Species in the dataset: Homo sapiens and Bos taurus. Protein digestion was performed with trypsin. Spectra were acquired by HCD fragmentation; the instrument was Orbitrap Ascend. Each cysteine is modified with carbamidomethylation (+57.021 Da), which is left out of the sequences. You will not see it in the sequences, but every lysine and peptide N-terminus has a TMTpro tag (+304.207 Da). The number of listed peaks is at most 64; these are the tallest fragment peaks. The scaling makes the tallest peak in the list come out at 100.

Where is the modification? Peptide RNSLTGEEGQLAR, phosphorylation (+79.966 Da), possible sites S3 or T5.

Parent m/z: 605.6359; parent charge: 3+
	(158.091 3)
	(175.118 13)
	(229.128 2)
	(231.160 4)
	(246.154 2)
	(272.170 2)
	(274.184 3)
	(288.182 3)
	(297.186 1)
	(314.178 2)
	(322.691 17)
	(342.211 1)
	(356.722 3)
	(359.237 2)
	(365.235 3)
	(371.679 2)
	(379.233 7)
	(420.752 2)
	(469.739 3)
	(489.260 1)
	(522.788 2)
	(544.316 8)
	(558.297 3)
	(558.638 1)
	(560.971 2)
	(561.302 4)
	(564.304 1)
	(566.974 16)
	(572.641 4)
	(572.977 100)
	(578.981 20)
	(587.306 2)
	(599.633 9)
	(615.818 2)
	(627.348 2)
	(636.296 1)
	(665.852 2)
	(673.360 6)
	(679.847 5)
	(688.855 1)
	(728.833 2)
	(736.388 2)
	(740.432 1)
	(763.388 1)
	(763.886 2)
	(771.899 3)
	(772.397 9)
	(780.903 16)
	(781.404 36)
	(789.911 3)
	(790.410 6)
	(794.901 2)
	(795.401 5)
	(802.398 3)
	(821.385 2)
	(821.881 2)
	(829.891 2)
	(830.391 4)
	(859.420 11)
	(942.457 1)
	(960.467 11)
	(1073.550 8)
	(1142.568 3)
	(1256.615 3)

The site is S3, and the peptide is written RNS(ph)LTGEEGQLAR. S3 fits b3(2+) at 371.679, y9 at 960.467 and y10 at 1073.550; the alternative, T5, fails to.

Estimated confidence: near certain, 99%
Assigned peaks:
y1-NH3: 158.091
y1: 175.118
y2-NH3: 229.128
b1(2+): 231.160
y2: 246.154
b2(2+): 288.182
b3-H3PO4(2+): 322.691
y3-NH3: 342.211
y3: 359.237
b3(2+): 371.679
b4-H3PO4(2+): 379.233
b5-H2O(2+): 469.739
b7-H3PO4(2+): 522.788
y5: 544.316
p-H3PO4(3+): 572.977
b8-H3PO4(2+): 587.306
p-H2O(3+): 599.633
b9-H3PO4(2+): 615.818
b8(2+): 636.296
y6: 673.360
b10-H3PO4(2+): 679.847
b10(2+): 728.833
b11-H3PO4(2+): 736.388
y7: 802.398
y8: 859.420
y9-H2O: 942.457
y9: 960.467
y10: 1073.550
y11-H3PO4: 1142.568
y12-H3PO4: 1256.615